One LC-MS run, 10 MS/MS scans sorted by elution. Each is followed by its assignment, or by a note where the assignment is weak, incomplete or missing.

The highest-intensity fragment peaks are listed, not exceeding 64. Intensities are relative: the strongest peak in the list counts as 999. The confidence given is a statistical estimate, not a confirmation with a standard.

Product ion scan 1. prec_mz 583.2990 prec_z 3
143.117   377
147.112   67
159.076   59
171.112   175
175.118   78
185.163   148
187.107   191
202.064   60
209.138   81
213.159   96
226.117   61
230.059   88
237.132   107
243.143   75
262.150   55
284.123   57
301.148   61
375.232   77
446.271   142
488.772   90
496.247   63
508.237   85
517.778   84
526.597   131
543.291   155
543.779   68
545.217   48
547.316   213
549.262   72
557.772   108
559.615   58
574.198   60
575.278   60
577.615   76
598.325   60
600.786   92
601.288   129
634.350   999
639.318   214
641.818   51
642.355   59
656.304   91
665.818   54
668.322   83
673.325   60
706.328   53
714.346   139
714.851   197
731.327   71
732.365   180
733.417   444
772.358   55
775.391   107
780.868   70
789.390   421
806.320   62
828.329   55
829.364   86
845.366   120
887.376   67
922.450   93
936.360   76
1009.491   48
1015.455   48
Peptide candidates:
#1 AVNKGEDDK[Carboxymethyl]VSTALSR (prob. 55%)
#2 AVNK[Carboxymethyl]GEDDKVSTALSR (prob. 15%)
What each peak is for the leading candidate:
  175.118 y1
  262.150 y2
  375.232 y3
  446.271 y4
  547.316 y5
  634.350 y6
  733.417 y7
  517.778 y9²⁺
  668.322 y12²⁺
  732.365 y13²⁺
  789.390 y14²⁺
  526.597 y14³⁺
  559.615 y15³⁺
  171.112 b2
  714.346 b7
  829.364 b8
  1015.455 b9
  508.237 b9²⁺
  557.772 b10²⁺
  601.288 b11²⁺
  780.868 y14-NH3²⁺
  549.262 b10-NH3²⁺
  143.117 a2
  577.615 prec-NH3³⁺
  187.107 int(VS)
  243.143 int(NK)

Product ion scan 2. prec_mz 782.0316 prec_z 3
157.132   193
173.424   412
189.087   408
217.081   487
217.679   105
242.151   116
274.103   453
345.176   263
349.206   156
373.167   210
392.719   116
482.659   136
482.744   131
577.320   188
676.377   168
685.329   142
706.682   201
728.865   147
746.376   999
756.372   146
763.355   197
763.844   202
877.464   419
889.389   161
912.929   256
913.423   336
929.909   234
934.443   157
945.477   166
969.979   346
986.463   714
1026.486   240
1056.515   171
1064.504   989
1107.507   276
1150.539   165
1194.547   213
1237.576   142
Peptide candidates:
#1 SEGVITRDEYSN[Deamidated]DSNVDLTTK (prob. 90%)
#2 SEGVITRDEYSNDSN[Deamidated]VDLTTK (prob. 5%)
Molecular formula: C96H154N26O42
Monoisotopic mass: 2343.0714 Da
Precursor error: +0.7 ppm
Cleavages seen: 10 of 20
Residues whose order the peaks leave open: S1-E2, T6-Y10, N12-D13, S14-N15, D17-L18, T19-K21
What each peak is for the leading candidate:
  349.206 y3
  577.320 y5
  676.377 y6
  877.464 y8
  1107.507 y10
  1194.547 y11
  929.909 y16²⁺
  986.463 y17²⁺
  1064.504 y19²⁺
  217.081 b2
  274.103 b3
  373.167 b4
  1150.539 b10
  1237.576 b11
  189.087 a2
  345.176 a4

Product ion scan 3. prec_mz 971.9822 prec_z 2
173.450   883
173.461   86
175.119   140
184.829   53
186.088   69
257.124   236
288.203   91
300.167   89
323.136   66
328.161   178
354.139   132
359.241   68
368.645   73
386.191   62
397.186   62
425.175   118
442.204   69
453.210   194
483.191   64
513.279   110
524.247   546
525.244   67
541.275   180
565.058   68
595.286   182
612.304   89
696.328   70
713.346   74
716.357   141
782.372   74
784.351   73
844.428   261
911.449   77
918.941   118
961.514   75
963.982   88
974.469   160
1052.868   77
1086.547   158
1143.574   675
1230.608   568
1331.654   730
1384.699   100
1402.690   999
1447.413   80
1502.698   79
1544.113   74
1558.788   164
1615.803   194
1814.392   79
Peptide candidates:
#1 AANAGGVATSGLEQS[Formyl]QNALR (prob. 85%)
Molecular formula: C78H131N27O31
Monoisotopic mass: 1941.9504 Da
Precursor error: -0.3 ppm
Cleavages seen: 13 of 19
Residues whose order the peaks leave open: A1-N3, L12-E13, Q14-N17
What each peak is:
  175.119 y1
  288.203 y2
  359.241 y3
  844.428 y7
  1086.547 y9
  1143.574 y10
  1230.608 y11
  1331.654 y12
  1402.690 y13
  1558.788 y15
  1615.803 y16
  257.124 b3
  328.161 b4
  442.204 b6
  541.275 b7
  612.304 b8
  425.175 b6-NH3
  524.247 b7-NH3
  595.286 b8-NH3
  696.328 b9-NH3
  782.372 b10-H2O
  300.167 a4
  513.279 a7
  186.088 int(AN)

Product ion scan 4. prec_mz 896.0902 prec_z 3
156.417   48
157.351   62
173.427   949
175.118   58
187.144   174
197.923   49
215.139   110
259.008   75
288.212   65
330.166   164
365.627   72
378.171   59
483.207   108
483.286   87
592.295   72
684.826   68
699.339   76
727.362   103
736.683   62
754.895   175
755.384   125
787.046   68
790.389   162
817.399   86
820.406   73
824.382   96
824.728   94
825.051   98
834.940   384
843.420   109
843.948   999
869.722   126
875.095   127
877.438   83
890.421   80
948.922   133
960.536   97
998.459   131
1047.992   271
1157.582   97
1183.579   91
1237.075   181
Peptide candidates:
#1 TLDYVVVN[+0.9840]HM[+15.9949]EPDHC[+58.0055]ATLGEIVR (prob. 75%)
What each peak is:
  175.118 y1
  684.826 y12²⁺
  948.922 y16²⁺
  998.459 y17²⁺
  1047.992 y18²⁺
  215.139 b2
  330.166 b3
  592.295 b5
  187.144 a2
  890.421 prec-NH3³⁺

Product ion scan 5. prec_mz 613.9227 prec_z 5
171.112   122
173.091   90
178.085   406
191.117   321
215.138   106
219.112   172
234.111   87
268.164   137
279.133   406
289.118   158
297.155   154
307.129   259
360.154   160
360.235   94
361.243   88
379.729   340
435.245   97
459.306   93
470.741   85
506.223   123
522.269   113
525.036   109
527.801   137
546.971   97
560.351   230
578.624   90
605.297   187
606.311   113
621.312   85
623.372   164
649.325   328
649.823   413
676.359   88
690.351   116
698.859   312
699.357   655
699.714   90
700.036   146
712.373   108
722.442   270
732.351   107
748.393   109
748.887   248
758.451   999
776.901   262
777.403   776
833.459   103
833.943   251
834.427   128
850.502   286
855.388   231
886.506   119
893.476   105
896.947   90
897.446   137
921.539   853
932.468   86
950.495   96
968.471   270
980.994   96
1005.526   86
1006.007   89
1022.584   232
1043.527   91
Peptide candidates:
#1 FADTYKELPTLAFTHFQPAQPTTVGKR via the M+1 peak (prob. 90%)
Molecular formula: C142H214N36O40
Monoisotopic mass: 3063.5818 Da
Cleavages seen: 10 of 26
Residues whose order the peaks leave open: F1-A2, D3-E7, P9-L11, A12-Q17, P18-A19, P21-T22, G25-R27
What each peak is:
  360.235 y3
  459.306 y4
  560.351 y5
  758.451 y7
  379.729 y7²⁺
  886.506 y8
  527.801 y10²⁺
  893.476 y16²⁺
  699.714 y19³⁺
  219.112 b2
  855.388 b7
  968.471 b8
  1006.007 b17²⁺
  435.245 y8-NH3²⁺
  191.117 a2
  297.155 int(QPA)

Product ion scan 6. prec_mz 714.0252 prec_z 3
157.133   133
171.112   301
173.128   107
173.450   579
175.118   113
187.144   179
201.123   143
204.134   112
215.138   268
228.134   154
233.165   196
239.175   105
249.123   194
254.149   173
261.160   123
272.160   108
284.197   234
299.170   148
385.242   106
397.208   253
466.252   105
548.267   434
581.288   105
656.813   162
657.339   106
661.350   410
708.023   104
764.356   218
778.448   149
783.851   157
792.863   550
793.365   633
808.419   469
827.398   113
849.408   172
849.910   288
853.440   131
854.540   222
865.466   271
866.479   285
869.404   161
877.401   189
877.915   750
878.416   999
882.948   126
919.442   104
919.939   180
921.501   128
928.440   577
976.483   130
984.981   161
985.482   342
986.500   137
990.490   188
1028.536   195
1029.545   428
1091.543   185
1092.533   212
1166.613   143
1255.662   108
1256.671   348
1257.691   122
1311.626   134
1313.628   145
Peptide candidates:
#1 GILTGLGTDGYTHDVLESYK via the M+1 peak (prob. 99%)
Molecular formula: C95H147N23O33
Monoisotopic mass: 2138.0532 Da
Cleavages seen: 11 of 19
Residues whose order the peaks leave open: G1-I2, T8-D9, G10-Y11, D14-E17, S18-K20
What each peak is:
  397.208 y3
  853.440 y7
  990.490 y8
  1091.543 y9
  1311.626 y11
  764.356 y13²⁺
  792.863 y14²⁺
  849.408 y15²⁺
  877.915 y16²⁺
  928.440 y17²⁺
  984.981 y18²⁺
  171.112 b2
  284.197 b3
  385.242 b4
  783.851 y14-H2O²⁺
  869.404 y16-NH3²⁺
  919.442 y17-H2O²⁺
  708.023 prec-NH3³⁺
  228.134 int(GLG)
  254.149 int(LTG-H2O)
  272.160 int(LTG)
  793.365 y14²⁺+i
  849.910 y15²⁺+i
  878.416 y16²⁺+i
  919.939 y17-H2O²⁺+i
  985.482 y18²⁺+i

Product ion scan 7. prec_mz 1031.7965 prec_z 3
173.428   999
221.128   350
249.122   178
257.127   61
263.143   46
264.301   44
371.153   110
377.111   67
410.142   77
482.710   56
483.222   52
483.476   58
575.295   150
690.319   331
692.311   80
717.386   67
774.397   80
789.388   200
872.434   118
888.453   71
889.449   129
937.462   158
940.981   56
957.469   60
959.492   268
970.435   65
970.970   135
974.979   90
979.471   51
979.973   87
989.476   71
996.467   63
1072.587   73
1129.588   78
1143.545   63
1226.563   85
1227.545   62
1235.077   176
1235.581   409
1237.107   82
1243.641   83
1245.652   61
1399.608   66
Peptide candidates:
#1 TFC[+58.0055]TNPSGEVATEYYENGLAVVN[+0.9840]GHAYK (prob. 90%)
What each peak is:
  575.295 y5
  690.319 y6
  789.388 y7
  888.453 y8
  959.492 y9
  1072.587 y10
  1129.588 y11
  1243.641 y12
  1235.077 y23²⁺
  249.122 b2
  410.142 b3
  1226.563 y23-NH3²⁺
  221.128 a2
  371.153 int(PSGE)
  377.111 int(C[+58.0055]TN)
  1235.581 y23²⁺+i

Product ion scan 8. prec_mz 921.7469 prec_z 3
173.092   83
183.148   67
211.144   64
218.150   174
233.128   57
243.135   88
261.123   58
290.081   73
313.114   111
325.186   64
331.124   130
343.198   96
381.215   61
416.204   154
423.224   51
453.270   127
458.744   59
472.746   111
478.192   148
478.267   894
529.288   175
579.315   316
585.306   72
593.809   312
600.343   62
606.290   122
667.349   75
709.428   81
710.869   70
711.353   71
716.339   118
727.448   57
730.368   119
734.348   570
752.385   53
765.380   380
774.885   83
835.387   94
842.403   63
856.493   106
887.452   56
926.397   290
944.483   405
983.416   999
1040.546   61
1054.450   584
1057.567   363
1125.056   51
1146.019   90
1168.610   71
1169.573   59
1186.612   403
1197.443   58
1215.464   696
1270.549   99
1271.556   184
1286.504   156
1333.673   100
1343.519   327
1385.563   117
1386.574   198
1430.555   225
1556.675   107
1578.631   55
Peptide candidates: not identified

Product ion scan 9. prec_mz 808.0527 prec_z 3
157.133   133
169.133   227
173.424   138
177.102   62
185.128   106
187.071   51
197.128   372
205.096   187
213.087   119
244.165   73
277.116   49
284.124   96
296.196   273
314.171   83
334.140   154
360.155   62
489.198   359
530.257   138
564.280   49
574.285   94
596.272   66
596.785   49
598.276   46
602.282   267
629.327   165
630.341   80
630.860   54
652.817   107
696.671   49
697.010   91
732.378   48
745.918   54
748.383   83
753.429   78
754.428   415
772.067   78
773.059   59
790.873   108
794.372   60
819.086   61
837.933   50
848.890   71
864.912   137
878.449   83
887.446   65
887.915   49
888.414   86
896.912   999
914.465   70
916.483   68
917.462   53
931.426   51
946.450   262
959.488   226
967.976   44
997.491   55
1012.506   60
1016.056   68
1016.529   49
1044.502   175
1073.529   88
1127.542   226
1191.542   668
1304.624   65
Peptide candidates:
#1 FGEPVVPDFEIPYHTEIM[Oxidation]ER via the M+1 peak (prob. 99%)
Molecular formula: C111H161N25O34S
Monoisotopic mass: 2420.1358 Da
Cleavages seen: 11 of 19
Residues whose order the peaks leave open: F1-G2, P4-V5, P7-D8, F9-E10, P12-Y13, I17-R20
What each peak is:
  564.280 y4
  794.372 y6
  931.426 y7
  1191.542 y9
  596.272 y9²⁺
  1304.624 y10
  652.817 y10²⁺
  790.873 y12²⁺
  896.912 y14²⁺
  946.450 y15²⁺
  1044.502 y17²⁺
  696.671 y17³⁺
  205.096 b2
  334.140 b3
  530.257 b5
  629.327 b6
  864.912 b15²⁺
  1127.542 y9-CH4SO
  887.915 y14-H2O²⁺
  1012.506 y17-CH4SO²⁺
  177.102 a2
  169.133 int(PV-CO)
  187.071 int(GE)
  197.128 int(PV)
  213.087 int(PD)
  277.116 int(FE)
  284.124 int(GEP)
  296.196 int(PVV)
  360.155 int(PDF)
  489.198 int(PDFE)
  602.282 int(PDFEI)
  697.010 y17³⁺+i
  888.414 y14-H2O²⁺+i

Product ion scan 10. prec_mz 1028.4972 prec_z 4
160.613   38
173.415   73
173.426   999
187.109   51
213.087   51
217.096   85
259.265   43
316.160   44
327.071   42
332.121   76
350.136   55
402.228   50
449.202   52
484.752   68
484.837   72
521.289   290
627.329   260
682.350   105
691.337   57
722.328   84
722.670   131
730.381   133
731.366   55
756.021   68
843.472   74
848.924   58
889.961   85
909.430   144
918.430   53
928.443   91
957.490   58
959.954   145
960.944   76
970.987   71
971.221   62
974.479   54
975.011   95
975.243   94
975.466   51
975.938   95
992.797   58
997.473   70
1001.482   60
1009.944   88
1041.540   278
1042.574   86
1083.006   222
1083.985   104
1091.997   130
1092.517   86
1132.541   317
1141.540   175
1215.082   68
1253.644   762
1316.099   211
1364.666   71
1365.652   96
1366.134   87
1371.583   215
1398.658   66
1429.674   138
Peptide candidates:
#1 N[Deamidated]GYTHVITDRLNDM[Oxidation]GLTYTVFSDVQPDPTLANAQAGAK (prob. 40%)
#2 NGYTHVITDRLN[Deamidated]DM[Oxidation]GLTYTVFSDVQPDPTLANAQAGAK (prob. 40%)
What each peak is for the leading candidate:
  730.381 y8
  843.472 y9
  521.289 y11²⁺
  1253.644 y13
  627.329 y13²⁺
  909.430 b16²⁺
  959.954 b17²⁺
  1091.997 b19²⁺
  1141.540 b20²⁺
  1215.082 b21²⁺
  1316.099 b23²⁺
  1365.652 b24²⁺
  1429.674 b25²⁺
  1364.666 y14-NH3
  682.350 y14-H2O²⁺
  1083.006 b19-H2O²⁺
  1132.541 b20-H2O²⁺
  213.087 int(PD)
  350.136 int(FSD)
  449.202 int(VFSD)

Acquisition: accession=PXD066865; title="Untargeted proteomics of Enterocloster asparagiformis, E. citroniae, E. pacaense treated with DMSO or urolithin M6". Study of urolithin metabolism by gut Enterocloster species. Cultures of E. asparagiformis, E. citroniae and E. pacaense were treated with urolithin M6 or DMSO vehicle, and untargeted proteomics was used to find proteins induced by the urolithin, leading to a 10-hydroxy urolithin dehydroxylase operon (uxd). The proteins had been digested by trypsin. MS instrument: Orbitrap Fusion.